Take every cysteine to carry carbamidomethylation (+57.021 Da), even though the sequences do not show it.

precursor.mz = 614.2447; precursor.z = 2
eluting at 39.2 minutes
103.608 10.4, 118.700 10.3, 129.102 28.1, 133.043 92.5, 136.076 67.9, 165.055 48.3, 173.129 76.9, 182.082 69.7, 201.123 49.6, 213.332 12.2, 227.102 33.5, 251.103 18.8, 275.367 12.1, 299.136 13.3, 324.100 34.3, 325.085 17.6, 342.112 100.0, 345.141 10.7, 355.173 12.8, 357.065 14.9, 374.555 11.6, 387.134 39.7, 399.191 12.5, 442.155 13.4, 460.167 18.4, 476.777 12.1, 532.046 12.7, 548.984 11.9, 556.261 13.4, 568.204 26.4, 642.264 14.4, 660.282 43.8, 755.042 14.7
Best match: TVENTDPECY (90%)
Modifications: only the fixed ones; Elemental formula: C50H74N12O22S; Theoretical neutral mass: 1226.4761 Da; Error: -1.0 ppm; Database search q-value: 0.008; From protein: Nicotinamide phosphoribosyltransferase (NAMPT, P43490); Neutral mass: 1226.475 Da; Order not fixed by the main ion series: T1-V2, E3-D6, P7-E8
Fragment ions: 133.043 is immonium C(cam), 136.076 is immonium Y, 173.129 is a2, 182.082 is y1, 201.123 is b2, 227.102 is internal PE, 324.100 is y2-H2O, 342.112 is y2, 345.141 is internal ENT, 387.134 is internal PEC, 460.167 is internal ENTD, 568.204 is y4, 660.282 is b6

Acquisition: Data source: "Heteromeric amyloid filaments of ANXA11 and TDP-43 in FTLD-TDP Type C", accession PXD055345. The sample under study is from Homo sapiens. Digestion: chymotrypsin. Run on Q Exactive Plus, fragmented with HCD.